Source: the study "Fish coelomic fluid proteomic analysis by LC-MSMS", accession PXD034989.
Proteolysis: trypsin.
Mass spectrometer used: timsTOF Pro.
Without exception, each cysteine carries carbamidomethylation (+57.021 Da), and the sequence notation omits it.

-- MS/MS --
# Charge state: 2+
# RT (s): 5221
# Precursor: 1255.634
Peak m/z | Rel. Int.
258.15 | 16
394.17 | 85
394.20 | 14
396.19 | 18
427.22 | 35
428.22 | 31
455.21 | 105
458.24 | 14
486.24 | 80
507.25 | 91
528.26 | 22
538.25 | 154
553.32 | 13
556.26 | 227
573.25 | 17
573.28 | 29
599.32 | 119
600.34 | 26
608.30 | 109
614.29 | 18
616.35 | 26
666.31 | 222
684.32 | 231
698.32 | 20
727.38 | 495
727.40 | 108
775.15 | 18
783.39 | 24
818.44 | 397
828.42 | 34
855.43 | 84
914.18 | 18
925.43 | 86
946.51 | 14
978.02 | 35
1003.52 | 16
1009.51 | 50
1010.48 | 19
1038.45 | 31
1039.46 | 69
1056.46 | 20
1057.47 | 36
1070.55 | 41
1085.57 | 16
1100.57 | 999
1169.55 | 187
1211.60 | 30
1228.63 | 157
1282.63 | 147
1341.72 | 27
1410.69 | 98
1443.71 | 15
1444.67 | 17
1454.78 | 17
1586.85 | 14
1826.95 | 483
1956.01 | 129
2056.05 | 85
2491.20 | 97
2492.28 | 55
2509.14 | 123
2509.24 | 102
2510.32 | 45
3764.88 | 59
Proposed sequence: [-17.0265]-QTELTQPGSMILQPGQPLTLSCK (prob. 99%)
Formula: C108H180N28O36S2; Intensity explained: 70%; Bond coverage: 14 of 22; Precursor neutral mass: 2509.253 Da; Residues the ladder does not order: Q1-L4, P7-S9, P17-L18, S21-K23
Annotated peaks: 394.17 (y3); 427.22 (a4); 455.21 (b4); 486.24 (internal-PGSMI); 507.25 (y4); 528.26 (a5); 538.25 (b5-H2O); 556.26 (b5); 599.32 (internal-PGSMIL); 608.30 (y5); 666.31 (b6-H2O); 684.32 (b6); 818.44 (y7); 828.42 (y15-NH3²⁺); 925.43 (b9); 946.51 (y8); 978.02 (y18²⁺); 1003.52 (y9); 1038.45 (b10-H2O); 1056.46 (b10); 1100.57 (y10); 1169.55 (b11); 1211.60 (y11-NH3); 1228.63 (y11); 1282.63 (b12); 1341.72 (y12); 1410.69 (b13); 1454.78 (y13); 1826.95 (y17); 2056.05 (y19)